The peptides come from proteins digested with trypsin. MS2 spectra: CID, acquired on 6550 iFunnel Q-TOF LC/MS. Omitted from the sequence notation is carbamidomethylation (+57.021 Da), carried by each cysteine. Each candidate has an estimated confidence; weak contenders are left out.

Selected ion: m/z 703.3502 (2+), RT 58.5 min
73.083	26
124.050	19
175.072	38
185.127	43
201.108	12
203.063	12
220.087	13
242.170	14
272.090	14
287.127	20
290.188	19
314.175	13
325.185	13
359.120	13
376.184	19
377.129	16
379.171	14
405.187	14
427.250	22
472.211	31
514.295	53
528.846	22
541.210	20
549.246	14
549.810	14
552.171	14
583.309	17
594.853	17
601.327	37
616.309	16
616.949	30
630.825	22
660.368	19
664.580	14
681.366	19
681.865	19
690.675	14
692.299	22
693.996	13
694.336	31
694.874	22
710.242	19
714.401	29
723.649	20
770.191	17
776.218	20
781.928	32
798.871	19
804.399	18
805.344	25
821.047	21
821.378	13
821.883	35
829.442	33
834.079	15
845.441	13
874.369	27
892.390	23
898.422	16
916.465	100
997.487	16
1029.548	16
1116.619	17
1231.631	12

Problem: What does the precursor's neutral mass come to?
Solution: Taking the proton mass 1.00728 off the m/z and then multiplying by 2 gives 1404.686 Da.

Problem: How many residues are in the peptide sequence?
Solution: A total of 13 residues.

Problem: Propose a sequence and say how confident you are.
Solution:
#1 SSDSLSDLSPLER (0.90)

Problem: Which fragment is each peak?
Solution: y4 514.295 | y5 +S 601.327 | y6 +L 714.401 | y7 +D 829.442 | y8 +S 916.465 | y9 +L 1029.548 | y11 +DS 1231.631 | y11^2 616.309 | b2 +SS 175.072 | b4 +DS 377.129 | b8 805.344 | b9 +S 892.390 | y5-H2O 583.309 | b3-H2O 272.090 | b4-H2O 359.120 | b5-H2O 472.211 | b9-H2O 874.369 | p-H2O^2 694.336

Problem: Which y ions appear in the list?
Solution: y4, y5, y6, y7, y8, y9 and y11.

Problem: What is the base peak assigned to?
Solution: Identity of m/z 916.465: y8 - the last 8 residues (SDLSPLER), charge 1+.

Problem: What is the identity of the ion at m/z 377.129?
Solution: The peak at m/z 377.129 is b4: the first 4 residues (SSDS), charge 1+.

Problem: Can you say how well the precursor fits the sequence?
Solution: By calculation the m/z is 703.3439, which means an error of +9.0 ppm.